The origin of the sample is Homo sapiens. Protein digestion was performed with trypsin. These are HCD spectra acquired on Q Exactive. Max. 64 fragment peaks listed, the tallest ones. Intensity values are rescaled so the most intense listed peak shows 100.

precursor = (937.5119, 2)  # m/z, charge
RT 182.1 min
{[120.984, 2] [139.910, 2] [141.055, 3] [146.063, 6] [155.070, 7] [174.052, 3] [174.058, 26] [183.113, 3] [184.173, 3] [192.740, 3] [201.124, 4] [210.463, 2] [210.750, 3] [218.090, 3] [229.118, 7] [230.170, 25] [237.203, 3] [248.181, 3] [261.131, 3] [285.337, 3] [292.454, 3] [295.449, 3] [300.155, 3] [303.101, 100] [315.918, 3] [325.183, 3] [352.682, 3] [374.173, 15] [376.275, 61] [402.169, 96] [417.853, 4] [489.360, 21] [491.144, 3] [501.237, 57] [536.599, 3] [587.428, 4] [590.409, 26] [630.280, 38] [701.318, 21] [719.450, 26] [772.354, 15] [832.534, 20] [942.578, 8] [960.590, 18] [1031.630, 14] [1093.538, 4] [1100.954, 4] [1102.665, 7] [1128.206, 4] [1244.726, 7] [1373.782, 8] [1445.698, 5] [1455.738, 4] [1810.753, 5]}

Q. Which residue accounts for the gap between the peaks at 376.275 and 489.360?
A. The gap amounts to 113.085; the matching residue is leucine or isoleucine (L/I) at residue mass 113.084.

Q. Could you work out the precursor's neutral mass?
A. That works out to 1873.009 Da: (m/z − 1.00728) × 2.

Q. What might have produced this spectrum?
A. [+42.0106]-MEVVEAAAAQLETLK[+229.1629] (prob. 0.99)

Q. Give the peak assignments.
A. a1 (146.063), b1 (174.058), int(EV-28) (201.124), int(EV) (229.118), whole tag (230.170), int(VEA) (300.155), b2 (303.101), a3 (374.173), y1 (376.275), b3 (402.169), y2 (489.360), b4 (501.237), y3 (590.409), b5 (630.280), b6 (701.318), y4 (719.450), b7 (772.354), y5 (832.534), y6-18 (942.578), y6 (960.590), y7 (1031.630), y8 (1102.665), y11 (1373.782)